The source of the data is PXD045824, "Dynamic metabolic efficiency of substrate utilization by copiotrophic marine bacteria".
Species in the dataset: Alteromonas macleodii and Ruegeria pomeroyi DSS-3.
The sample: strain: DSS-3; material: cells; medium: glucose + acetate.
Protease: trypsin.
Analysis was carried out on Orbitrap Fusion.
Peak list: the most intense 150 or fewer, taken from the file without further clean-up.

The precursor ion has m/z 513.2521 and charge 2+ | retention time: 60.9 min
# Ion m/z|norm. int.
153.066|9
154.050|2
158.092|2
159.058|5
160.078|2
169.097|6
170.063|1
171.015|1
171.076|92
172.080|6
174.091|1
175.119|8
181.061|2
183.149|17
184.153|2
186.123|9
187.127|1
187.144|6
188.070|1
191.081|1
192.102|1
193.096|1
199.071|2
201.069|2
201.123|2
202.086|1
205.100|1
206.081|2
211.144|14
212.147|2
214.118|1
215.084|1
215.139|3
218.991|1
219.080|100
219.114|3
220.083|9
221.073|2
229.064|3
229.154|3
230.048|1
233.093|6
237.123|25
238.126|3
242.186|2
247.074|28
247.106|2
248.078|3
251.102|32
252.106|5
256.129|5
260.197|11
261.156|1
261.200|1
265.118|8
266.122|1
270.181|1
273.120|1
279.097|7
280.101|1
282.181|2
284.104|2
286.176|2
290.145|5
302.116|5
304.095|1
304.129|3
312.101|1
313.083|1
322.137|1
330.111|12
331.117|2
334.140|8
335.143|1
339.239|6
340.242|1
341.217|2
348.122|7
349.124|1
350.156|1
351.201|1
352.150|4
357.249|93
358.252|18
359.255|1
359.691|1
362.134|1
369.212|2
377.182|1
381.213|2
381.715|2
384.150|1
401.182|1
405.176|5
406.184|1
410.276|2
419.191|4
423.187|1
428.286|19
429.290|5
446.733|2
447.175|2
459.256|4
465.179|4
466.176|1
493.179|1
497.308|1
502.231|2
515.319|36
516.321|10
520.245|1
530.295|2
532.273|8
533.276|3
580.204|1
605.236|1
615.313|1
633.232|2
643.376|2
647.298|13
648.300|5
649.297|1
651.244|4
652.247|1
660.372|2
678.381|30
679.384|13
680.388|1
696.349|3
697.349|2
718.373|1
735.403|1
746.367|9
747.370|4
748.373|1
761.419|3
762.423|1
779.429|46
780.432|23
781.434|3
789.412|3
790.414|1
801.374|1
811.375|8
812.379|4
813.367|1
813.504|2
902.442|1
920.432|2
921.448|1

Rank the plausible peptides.
DMTYSAPLK [very strong, 99%]

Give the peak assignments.
260.197: y2
357.249: y3
428.286: y4
515.319: y5
678.381: y6
779.429: y7
247.074: b2
348.122: b3
242.186: y2-H2O
339.239: y3-H2O
410.276: y4-H2O
497.308: y5-H2O
660.372: y6-H2O
761.419: y7-H2O
381.213: y7-H2O^2
446.733: y8-H2O^2
229.064: b2-H2O
330.111: b3-H2O
493.179: b4-H2O
580.204: b5-H2O
651.244: b6-H2O
219.080: a2
169.097: int(AP)
183.149: int(PL-CO)
205.100: int(MT-CO)
211.144: int(PL)
215.084: int(MT-H2O)
233.093: int(MT)
237.123: int(TY-CO)
247.106: int(TY-H2O)
251.102: int(YS)
256.129: int(SAP)
265.118: int(TY)
282.181: int(APL)
304.129: int(YSA-H2O)
322.137: int(YSA)
334.140: int(TYS-H2O)
352.150: int(TYS)
369.212: int(SAPL)
423.187: int(TYSA)
184.153: int(PL-CO) M+1
212.147: int(PL) M+1
220.083: a2 M+1
238.126: int(TY-CO) M+1
248.078: b2 M+1
252.106: int(YS) M+1
261.200: y2 M+1
266.122: int(TY) M+1
331.117: b3-H2O M+1
335.143: int(TYS-H2O) M+1
340.242: y3-H2O M+1
349.124: b3 M+1
358.252: y3 M+1
359.255: y3 M+2
381.715: y7-H2O^2 M+1
429.290: y4 M+1
516.321: y5 M+1
652.247: b6-H2O M+1
679.384: y6 M+1
680.388: y6 M+2
762.423: y7-H2O M+1
780.432: y7 M+1
781.434: y7 M+2
Probably co-isolated: DYVDIEDR (2+, m/z 512.73): y1 175.119, b2 279.097, y2 290.145, y3 419.191, y4 532.273, y5 647.298, y6 746.367